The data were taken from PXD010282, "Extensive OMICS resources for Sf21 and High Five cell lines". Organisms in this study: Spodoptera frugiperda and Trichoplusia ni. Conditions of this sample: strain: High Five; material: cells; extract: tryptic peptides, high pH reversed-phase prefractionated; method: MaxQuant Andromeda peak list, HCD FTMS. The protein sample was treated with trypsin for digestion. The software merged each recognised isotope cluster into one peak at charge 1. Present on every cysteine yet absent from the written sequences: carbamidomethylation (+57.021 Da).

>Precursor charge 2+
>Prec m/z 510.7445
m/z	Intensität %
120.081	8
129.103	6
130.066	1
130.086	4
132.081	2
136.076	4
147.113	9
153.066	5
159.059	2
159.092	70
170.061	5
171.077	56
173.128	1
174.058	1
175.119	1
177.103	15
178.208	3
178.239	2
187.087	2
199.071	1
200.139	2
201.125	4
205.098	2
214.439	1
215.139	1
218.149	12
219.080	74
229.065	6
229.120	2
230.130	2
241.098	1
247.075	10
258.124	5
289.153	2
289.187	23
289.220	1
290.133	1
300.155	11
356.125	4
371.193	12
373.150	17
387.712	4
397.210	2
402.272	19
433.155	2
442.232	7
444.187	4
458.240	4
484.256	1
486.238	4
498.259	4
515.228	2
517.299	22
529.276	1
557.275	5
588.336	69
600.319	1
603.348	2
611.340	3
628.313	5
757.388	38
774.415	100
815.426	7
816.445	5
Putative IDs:
* DMWADIAAK	0.99
Molecular formula: C45H69N11O14S; Bonds covered: 7 of 8; Species: Trichoplusia ni; Order not fixed by the main ion series: D1-M2
Peak assignments:
y1-H2O: 129.103
y1-NH3: 130.086
y1: 147.113
Imm-W: 159.092
y2-H2O: 200.139
y2-NH3: 201.125
y2: 218.149
a2: 219.080
b2-H2O: 229.065
int(DI): 229.120
int(WA-CO): 230.130
b2: 247.075
int(WA): 258.124
y3: 289.187
int(ADI): 300.155
int(ADIA): 371.193
int(WAD): 373.150
y7++: 387.712
y4: 402.272
b3: 433.155
int(WADI): 486.238
y5: 517.299
y6: 588.336
y7-NH3: 757.388
y7: 774.415